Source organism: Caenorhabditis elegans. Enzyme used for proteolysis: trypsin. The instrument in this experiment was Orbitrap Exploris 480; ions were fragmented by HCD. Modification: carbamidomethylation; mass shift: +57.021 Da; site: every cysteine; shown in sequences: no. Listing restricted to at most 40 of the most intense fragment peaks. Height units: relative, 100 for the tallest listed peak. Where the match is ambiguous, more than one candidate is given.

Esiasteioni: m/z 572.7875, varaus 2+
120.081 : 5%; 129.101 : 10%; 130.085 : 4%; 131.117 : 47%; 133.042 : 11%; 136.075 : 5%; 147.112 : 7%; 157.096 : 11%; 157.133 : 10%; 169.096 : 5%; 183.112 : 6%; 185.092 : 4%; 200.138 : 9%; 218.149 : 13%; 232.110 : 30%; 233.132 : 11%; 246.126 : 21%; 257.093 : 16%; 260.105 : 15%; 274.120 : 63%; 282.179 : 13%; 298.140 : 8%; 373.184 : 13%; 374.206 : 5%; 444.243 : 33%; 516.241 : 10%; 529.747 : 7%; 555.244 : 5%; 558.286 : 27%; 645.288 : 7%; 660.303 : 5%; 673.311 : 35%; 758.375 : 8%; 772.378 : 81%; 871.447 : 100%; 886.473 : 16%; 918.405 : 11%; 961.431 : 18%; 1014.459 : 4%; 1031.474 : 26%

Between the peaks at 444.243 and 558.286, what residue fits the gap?
The gap equals 114.043 and corresponds to asparagine (N), which has a residue mass of 114.043.

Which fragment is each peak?
147.112,y1
218.149,y2
444.243,y4
558.286,y5
673.311,y6
772.378,y7
871.447,y8
1031.474,y9
516.241,y9++
274.120,b2
373.184,b3
129.101,y1-H2O
130.085,y1-NH3
200.138,y2-H2O
246.126,a2
232.110,int. CV-CO
260.105,int. CV
298.140,int. PEA
133.042,immonium C(cam)

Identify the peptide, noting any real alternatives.
  ICVVDNPEAK (very high)